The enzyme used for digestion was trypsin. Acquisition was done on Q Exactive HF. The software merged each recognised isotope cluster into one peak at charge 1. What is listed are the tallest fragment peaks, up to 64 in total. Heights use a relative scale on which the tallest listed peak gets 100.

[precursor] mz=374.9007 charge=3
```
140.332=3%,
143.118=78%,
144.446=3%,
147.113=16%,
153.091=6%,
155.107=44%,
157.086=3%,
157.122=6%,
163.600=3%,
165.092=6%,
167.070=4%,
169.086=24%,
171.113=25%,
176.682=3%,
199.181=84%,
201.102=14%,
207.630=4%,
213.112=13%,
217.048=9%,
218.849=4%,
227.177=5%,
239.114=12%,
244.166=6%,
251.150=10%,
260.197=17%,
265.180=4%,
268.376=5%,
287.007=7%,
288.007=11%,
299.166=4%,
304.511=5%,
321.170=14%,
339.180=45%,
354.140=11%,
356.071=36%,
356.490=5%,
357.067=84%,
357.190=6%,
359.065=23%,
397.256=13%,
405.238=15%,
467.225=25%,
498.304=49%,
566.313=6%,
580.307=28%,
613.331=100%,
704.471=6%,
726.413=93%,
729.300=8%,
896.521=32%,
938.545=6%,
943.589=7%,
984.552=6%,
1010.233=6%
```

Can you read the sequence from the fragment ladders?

The precursor at m/z 374.9007, charge 3+, has a neutral mass of 1121.680 Da.

The y-ion series, read from the C-terminus, with a start of 19.018 (water plus a proton):
y1 147.113: +128.095 = K
y2 260.197: +113.084 = L/I
y3 397.256: +137.059 = H
y4 498.304: +101.048 = T
y5 613.331: +115.027 = D
y6 726.413: +113.082 = L/I
y8 896.521: +170.108 = possibly A + V, or G + L/I
Spacing between the final y ion and MH+: 226.17 = tentatively L/I + L/I

From these steps alone: (226.17 Da)(170.108 Da)LDTHLK. Mass does not tell L from I, so L stands for either.

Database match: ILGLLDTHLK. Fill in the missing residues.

226.17 Da is IL, whose residues add up to 226.168.
170.108 Da is GL, whose residues add up to 170.106.
Calculated mass 1121.681 Da; observed 1121.680 Da.

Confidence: near certain, 99%
Fragment annotation:
y1: 147.113
a2: 199.181
b2: 227.177
y2: 260.197
internal-DTH: 354.140
y3: 397.256
internal-LDTH: 467.225
y4: 498.304
y5: 613.331
y6: 726.413
y8: 896.521